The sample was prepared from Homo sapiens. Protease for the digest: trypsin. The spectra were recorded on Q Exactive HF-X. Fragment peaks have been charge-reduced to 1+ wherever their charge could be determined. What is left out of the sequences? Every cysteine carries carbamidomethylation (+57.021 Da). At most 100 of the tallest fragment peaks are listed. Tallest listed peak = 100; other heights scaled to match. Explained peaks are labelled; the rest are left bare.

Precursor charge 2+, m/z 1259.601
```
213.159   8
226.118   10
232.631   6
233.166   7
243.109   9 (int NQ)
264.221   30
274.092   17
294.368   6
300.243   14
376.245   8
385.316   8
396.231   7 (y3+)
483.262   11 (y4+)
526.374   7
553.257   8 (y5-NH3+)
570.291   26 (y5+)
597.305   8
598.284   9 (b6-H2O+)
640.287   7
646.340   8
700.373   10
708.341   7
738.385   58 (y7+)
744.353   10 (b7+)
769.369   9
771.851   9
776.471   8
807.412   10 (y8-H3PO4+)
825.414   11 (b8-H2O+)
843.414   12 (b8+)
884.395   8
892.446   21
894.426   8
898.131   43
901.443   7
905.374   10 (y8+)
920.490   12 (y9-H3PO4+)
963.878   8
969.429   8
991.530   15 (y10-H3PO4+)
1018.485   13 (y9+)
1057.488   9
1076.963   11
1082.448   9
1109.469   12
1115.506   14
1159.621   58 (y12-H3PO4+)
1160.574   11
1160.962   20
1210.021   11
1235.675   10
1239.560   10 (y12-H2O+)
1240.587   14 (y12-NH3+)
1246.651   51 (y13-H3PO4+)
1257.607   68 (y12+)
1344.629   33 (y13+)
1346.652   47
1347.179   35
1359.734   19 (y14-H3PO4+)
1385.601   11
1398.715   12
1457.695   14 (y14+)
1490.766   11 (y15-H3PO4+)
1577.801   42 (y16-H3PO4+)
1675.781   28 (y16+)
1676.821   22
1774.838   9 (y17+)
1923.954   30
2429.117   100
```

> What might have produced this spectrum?
SSVDLNQVSMLSPAALS[Phospho]PASSSQR[Label:13C(6)] [99%]

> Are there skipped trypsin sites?
No missed cleavages.

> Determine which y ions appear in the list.
y3, y4, y5, y7, y8, y9, y12, y13, y14, y16 and y17.

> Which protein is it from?
Transcription factor SPT20 homolog (SUPT20H, Q8NEM7), residues 508 to 531.